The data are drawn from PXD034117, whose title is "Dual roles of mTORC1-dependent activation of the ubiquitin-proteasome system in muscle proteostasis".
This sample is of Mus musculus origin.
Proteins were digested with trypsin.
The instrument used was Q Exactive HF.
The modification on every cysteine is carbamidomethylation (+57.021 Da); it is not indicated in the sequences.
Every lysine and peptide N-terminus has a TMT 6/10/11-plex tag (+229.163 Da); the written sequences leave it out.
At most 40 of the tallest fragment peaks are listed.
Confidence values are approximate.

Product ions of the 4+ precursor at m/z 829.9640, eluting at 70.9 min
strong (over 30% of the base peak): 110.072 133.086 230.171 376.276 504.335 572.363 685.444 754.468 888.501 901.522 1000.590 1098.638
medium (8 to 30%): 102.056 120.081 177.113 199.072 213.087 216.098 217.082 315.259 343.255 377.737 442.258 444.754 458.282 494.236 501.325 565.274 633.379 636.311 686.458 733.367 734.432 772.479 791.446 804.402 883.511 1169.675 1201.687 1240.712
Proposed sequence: LSAAISEVVSQTPAPSTHAAAPLPGTEQK
Posterior probability: 99%
Modified residues: only the fixed ones
Elemental formula: C140[13C]8H244N36[15N]2O47
Calculated monoisotopic mass: 3315.8080 Da
Precursor mass error: +5.7 ppm
Matched intensity: 79%
Bonds covered: 16 of 28
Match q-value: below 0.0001
Protein match: Calpastatin (Cast, P51125)
Residues: 613-641
Stretches of unproven order: S2-A3, V9-A19, P22-L23
Fragment annotation: imm. E = 102.056; imm. H = 110.072; internal SE-18 = 199.072; internal SQ = 216.098; internal SE = 217.082; whole tag = 230.171; a(1) = 315.259; b(1) = 343.255; y(1) = 376.276; y(6)(2+) = 444.754; internal PSTHA = 494.236; b(3) = 501.325; y(2) = 504.335; internal PSTHAA = 565.274; b(4) = 572.363; y(3) = 633.379; b(5) = 685.444; y(4) = 734.432; b(6)-18 = 754.468; b(6) = 772.479; y(5) = 791.446; b(7)-18 = 883.511; y(6) = 888.501; b(7) = 901.522; b(8) = 1000.590; y(8) = 1098.638; y(9) = 1169.675; y(10) = 1240.712